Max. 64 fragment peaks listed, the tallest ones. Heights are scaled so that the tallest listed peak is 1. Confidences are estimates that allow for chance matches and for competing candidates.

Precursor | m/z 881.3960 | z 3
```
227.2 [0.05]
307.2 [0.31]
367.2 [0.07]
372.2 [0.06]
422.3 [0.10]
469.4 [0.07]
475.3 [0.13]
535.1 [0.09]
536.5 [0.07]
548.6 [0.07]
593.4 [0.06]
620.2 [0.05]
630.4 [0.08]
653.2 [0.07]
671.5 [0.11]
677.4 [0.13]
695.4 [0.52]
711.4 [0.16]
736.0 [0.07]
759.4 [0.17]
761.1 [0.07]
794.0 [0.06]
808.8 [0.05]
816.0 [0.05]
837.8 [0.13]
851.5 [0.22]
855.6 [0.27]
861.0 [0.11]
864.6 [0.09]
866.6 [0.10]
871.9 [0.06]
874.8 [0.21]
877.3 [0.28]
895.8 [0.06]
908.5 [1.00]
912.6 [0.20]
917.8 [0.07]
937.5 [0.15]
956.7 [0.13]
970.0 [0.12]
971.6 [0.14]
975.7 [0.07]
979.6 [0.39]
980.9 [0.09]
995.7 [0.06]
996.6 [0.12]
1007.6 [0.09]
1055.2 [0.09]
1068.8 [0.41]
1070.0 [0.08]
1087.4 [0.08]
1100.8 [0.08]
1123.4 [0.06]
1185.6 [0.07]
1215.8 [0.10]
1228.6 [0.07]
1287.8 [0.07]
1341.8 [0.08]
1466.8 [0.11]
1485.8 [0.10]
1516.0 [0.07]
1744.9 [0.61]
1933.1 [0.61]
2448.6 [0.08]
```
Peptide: IELLSDLAGGVC[Carbamidomethyl]LDC[Carbamidomethyl]KSIC[Carbamidomethyl]EC[Carbamidomethyl]TE
Confidence: moderate
Peak identities:
ion	m/z
y13++	837.8
y19++	1087.4
b4	469.4
b6	671.5
b8	855.6
b9	912.6
b11	1068.8
b11++	535.1
b12	1228.6
b13	1341.8
b16	1744.9

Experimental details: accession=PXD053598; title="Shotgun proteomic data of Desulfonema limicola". Sampled organism(s): Desulfonema limicola str. Jadebusen. Cleavage enzyme: trypsin. The data come from Bruker Daltonics amaZon series. MS2 resolution: low (0.5 m/z tolerance).